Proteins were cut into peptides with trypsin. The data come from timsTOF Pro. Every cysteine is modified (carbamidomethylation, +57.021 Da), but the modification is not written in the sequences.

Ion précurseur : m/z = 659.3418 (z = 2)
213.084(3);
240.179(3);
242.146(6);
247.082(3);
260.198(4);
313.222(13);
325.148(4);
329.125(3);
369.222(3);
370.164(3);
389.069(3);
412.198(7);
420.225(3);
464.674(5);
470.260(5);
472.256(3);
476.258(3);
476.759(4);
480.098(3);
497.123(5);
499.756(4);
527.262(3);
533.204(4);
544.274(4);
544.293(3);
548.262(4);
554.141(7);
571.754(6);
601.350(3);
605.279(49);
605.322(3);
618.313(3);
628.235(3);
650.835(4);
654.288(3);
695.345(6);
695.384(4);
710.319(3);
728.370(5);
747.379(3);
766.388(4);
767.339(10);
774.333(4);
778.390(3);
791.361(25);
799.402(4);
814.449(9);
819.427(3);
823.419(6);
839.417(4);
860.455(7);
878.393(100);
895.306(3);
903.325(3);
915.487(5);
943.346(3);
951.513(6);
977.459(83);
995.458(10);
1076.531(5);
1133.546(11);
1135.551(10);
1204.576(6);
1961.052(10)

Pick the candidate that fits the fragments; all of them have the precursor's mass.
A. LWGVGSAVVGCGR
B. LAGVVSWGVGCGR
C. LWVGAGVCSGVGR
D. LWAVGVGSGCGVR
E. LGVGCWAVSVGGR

(B)
Matched b and y ions per candidate: 2 for A, 9 for B, 1 for C, 2 for D and 1 for E.

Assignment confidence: firm, 99%
Ions assigned:
878.393  y8
977.459  y9
605.279  y6
791.361  y7
1133.546  y11
1204.576  y12
242.146  b3
1076.531  y10
548.262  y5
695.384  b7-H2O
774.333  y7-NH3
650.835  parent-NH3²⁺
472.256  internal-VVSW